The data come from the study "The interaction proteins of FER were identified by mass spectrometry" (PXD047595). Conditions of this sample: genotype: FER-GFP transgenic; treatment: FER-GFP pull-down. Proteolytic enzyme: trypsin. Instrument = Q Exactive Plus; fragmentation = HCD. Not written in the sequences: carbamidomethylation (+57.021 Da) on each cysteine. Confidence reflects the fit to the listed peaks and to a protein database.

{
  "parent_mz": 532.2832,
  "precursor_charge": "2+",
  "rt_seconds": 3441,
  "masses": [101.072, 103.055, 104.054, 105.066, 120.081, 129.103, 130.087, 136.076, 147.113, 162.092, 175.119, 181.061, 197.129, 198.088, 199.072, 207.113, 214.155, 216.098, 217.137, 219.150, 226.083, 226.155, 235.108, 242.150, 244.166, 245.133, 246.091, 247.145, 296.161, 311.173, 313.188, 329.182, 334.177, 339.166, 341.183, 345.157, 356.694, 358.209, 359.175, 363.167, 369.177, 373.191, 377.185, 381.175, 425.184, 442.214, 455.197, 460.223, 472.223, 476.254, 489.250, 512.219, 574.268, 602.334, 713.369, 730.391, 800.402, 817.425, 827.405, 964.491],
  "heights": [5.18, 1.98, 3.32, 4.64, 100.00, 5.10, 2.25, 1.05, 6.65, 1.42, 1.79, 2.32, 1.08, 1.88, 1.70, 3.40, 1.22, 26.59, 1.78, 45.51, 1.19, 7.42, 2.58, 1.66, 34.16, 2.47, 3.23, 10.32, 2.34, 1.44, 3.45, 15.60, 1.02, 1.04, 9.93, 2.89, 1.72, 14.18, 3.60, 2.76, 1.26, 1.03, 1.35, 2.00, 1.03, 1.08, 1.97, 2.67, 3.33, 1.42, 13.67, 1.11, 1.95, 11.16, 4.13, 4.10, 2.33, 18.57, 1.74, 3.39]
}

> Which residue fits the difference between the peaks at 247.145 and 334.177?
Measured gap 87.032 versus residue mass 87.032: a match to serine (S).

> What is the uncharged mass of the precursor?
It is 1062.552 Da, since (m/z − 1.00728) × 2 gives that value.

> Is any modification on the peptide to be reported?
No, there is none to report.

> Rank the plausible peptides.
VFSQIMNPK [very strong, 99%]

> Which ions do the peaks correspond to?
{"147.113": "y1", "244.166": "y2", "358.209": "y3", "489.250": "y4", "602.334": "y5", "730.391": "y6", "817.425": "y7", "964.491": "y8", "247.145": "b2", "334.177": "b3", "129.103": "y1-H2O", "130.087": "y1-NH3", "226.155": "y2-H2O", "341.183": "y3-NH3", "472.223": "y4-NH3", "713.369": "y6-NH3", "800.402": "y7-NH3", "219.150": "a2", "198.088": "int(SQ-H2O)", "207.113": "int(FS-CO)", "214.155": "int(QI-CO)", "216.098": "int(SQ)", "217.137": "int(IM-CO)", "235.108": "int(FS)", "242.150": "int(QI)", "245.133": "int(IM)", "246.091": "int(MN)", "311.173": "int(SQI-H2O)", "329.182": "int(SQI)", "345.157": "int(FSQ-H2O)", "359.175": "int(IMN)", "363.167": "int(FSQ)", "373.191": "int(QIM)", "460.223": "int(SQIM)", "476.254": "int(FSQI)", "101.072": "immonium Q", "104.054": "immonium M", "120.081": "immonium F"}

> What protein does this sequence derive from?
Receptor-like protein kinase FERONIA (FER, Q9SCZ4), residues 885 to 893 (not unique: other genes encoding it, 4).